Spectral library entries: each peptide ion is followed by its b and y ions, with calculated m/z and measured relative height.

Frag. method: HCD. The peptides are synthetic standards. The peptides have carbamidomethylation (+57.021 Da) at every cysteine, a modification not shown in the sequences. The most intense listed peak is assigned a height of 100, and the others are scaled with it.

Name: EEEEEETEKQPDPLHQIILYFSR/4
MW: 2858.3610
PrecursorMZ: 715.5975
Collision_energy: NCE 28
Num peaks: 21
175.119 4 y1
259.092 39 b2
286.645 3 y4(2+)
388.135 11 b3
409.219 12 y3
533.628 13 y13(3+)
572.283 23 y4
588.830 22 y9(2+)
662.027 6 y16(3+)
685.367 26 y5
693.898 85 y11(2+)
695.709 18 y17(3+)
738.723 28 y18(3+)
751.412 5 y12(2+)
781.737 39 y19(3+)
798.451 20 y6
799.938 100 y13(2+)
824.752 29 y20(3+)
867.766 43 y21(3+)
911.535 11 y7
1039.594 11 y8

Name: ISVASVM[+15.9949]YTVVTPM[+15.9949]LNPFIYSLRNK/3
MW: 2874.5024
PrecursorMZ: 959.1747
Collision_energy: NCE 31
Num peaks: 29
147.113 17 y1
201.123 51 b2
261.156 9 y2
300.192 20 b3
371.229 19 b4
417.257 11 y3
530.341 6 y4
569.324 16 y9(2+)
617.373 24 y5
626.346 8 y10(2+)
780.436 52 y6
804.932 58 y13(2+)
855.456 29 y14(2+)
867.428 12 b8
893.520 18 y7
904.990 20 y15(2+)
954.524 10 y16(2+)
1005.048 14 y17(2+)
1040.589 10 y8
1067.544 9 b10
1086.580 11 y18(2+)
1137.641 100 y9
1160.097 6 y19(2+)
1251.684 36 y10
1253.148 9 y21(2+)
1288.666 6 y22(2+)
1364.769 11 y11
1608.857 40 y13
1709.904 18 y14

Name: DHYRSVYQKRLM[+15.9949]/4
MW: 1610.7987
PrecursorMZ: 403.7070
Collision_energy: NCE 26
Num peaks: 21
166.053 17 y1
253.093 40 b2
279.137 8 y2
282.170 5 y4(2+)
286.632 7 b4(2+)
330.148 5 b5(2+)
379.683 17 b6(2+)
393.196 4 b9(3+)
399.557 8 y9(3+)
427.731 6 y6(2+)
435.238 18 y3
445.230 22 b10(3+)
453.912 100 y10(3+)
482.925 17 b11(3+)
499.598 18 y11(3+)
520.781 7 y8(2+)
525.244 5 b8(2+)
563.333 16 y4
691.392 3 y5
758.358 2 b6
921.421 3 b7

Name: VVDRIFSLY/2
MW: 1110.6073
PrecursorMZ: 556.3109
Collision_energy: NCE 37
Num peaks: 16
182.081 94 y1
199.144 12 b2
235.640 1 b4(2+)
292.182 1 b5(2+)
295.165 15 y2
314.171 1 b3
409.232 1 b7(2+)
470.272 36 b4
529.266 1 y4
583.356 17 b5
730.425 27 b6
798.451 10 y6
817.457 100 b7
913.478 48 y7
930.541 28 b8
1012.546 18 y8

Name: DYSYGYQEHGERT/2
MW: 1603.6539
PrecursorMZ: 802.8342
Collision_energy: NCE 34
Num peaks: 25
120.066 1 y1
276.167 22 y2
279.098 83 b2
364.670 1 y6(2+)
366.130 53 b3
405.209 9 y3
428.699 5 y7(2+)
462.231 65 y4
510.231 18 y8(2+)
538.741 44 y9(2+)
586.214 11 b5
599.290 84 y5
620.273 43 y10(2+)
663.789 38 y11(2+)
728.332 53 y6
743.305 3 b12(2+)
745.321 8 y12(2+)
749.278 3 b6
856.391 54 y7
1006.379 1 b8
1019.454 28 y8
1076.476 100 y9
1143.438 2 b9
1239.539 32 y10
1326.571 28 y11

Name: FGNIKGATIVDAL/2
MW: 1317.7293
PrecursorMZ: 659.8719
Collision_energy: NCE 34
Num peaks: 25
132.102 58 y1
203.139 72 y2
205.097 18 b2
318.166 12 y3
319.140 68 b3
395.216 7 b8(2+)
417.234 4 y4
432.224 32 b4
451.758 11 b9(2+)
501.293 3 b10(2+)
558.806 10 b11(2+)
560.319 13 b5
586.338 1 y12(2+)
617.341 9 b6
631.366 1 y6
688.378 25 b7
759.425 1 y8
789.425 100 b8
887.520 4 y9
902.509 98 b9
1000.604 1 y10
1001.578 12 b10
1116.605 24 b11
1171.668 1 y12
1187.642 3 b12

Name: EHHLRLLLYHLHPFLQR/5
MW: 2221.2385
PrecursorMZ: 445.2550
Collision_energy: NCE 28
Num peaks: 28
173.089 1 b4(3+)
175.119 16 y1
225.122 1 b5(3+)
267.109 15 b2
282.169 1 y4(2+)
303.178 27 y2
304.180 2 y7(3+)
330.695 100 y5(2+)
349.866 3 y8(3+)
393.722 5 b6(2+)
404.168 1 b3
416.262 93 y3
438.247 9 b10(3+)
441.916 2 y10(3+)
450.264 7 b7(2+)
506.806 14 b8(2+)
521.628 4 b12(3+)
524.296 25 y8(2+)
563.330 70 y4
588.338 10 b9(2+)
605.828 2 y9(2+)
656.867 16 b10(2+)
660.383 39 y5
662.370 4 y10(2+)
797.442 8 y6
910.526 4 y7
1012.605 2 b8
1175.668 11 b9

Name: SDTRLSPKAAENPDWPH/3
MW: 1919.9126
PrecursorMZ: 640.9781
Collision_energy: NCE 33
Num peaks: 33
156.077 67 y1
203.066 4 b2
253.130 100 y2
304.114 1 b3
326.148 11 y5(2+)
330.669 4 b6(2+)
379.196 5 b7(2+)
383.169 2 y6(2+)
439.209 16 y3
443.243 4 b8(2+)
460.215 8 b4
478.762 21 b9(2+)
514.280 11 b10(2+)
554.236 7 y4
573.299 7 b5
578.801 10 b11(2+)
631.302 2 y11(2+)
635.823 16 b12(2+)
651.289 39 y5
660.331 54 b6
684.349 2 b13(2+)
741.863 32 b14(2+)
757.384 1 b7
765.331 9 y6
834.902 5 b15(2+)
885.479 15 b8
894.374 4 y7
956.516 6 b9
965.411 7 y8
1027.553 3 b10
1036.448 5 y9
1156.596 4 b11
1270.639 3 b12